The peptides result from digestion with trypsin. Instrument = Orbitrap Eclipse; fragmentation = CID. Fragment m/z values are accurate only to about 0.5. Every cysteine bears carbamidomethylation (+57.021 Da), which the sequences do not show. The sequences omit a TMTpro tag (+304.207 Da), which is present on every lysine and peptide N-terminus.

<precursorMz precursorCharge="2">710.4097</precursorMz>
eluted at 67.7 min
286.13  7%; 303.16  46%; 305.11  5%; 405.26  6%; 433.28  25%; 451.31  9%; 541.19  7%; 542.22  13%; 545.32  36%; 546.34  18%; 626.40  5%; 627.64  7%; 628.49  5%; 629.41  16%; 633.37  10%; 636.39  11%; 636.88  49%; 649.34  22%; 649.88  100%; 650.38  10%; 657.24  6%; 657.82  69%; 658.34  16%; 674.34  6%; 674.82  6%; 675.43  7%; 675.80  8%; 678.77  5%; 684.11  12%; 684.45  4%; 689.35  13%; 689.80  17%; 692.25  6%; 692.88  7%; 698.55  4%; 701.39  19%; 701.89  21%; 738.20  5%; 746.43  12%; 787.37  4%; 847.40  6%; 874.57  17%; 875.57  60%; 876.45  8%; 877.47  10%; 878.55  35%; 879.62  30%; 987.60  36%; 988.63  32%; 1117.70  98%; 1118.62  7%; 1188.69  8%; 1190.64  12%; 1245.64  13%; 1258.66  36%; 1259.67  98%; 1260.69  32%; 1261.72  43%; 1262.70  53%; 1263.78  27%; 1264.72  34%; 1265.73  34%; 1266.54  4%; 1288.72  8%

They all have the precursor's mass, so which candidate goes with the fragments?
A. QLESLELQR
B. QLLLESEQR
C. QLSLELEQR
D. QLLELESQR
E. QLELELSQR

Candidate C.

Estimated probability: 99%
Peak identities: 286.13 [y2-NH3], 303.16 [y2], 405.26 [a1], 433.28 [b1], 545.32 [y4], 546.34 [b2], 633.37 [b3], 674.34 [y5], 701.39 [p-H2O^2+], 746.43 [b4], 787.37 [y6], 874.57 [y7], 875.57 [b5], 876.45 [b5 iso1], 987.60 [y8], 1117.70 [b7], 1118.62 [b7 iso1], 1245.64 [b8]